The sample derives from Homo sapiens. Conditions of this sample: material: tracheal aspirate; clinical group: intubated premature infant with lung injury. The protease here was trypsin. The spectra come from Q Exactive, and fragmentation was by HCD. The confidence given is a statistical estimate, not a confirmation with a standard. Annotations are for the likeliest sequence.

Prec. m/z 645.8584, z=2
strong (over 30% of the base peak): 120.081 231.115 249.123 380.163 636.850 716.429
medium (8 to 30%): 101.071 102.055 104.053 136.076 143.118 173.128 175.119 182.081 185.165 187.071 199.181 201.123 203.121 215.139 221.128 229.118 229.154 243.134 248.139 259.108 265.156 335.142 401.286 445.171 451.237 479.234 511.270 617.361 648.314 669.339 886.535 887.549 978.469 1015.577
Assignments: 101.071: a1+; 102.055: Imm-E; 120.081: Imm-F; 175.119: y1+; 248.139: a2+; 259.108: b2-NH3+; 401.286: y3+; 445.171: b4-NH3+; 617.361: y5+; 636.850: precursor-H2O++; 716.429: y6+; 886.535: y8+; 1015.577: y9+
Proposed peptide: QFEGIVTDLIR - 0.99
Modifications: none
Molecular formula: C58H95N15O18
Monoisotopic mass: 1289.6980 Da
Explained intensity: 35%
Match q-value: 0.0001
Protein match: Stress-70 protein, mitochondrial (HSPA9, P38646)
Organism: Homo sapiens
Peptide ends: one end was not made by the enzyme
Residues whose order the peaks leave open: Q1-F2, G4-I5, T7-D8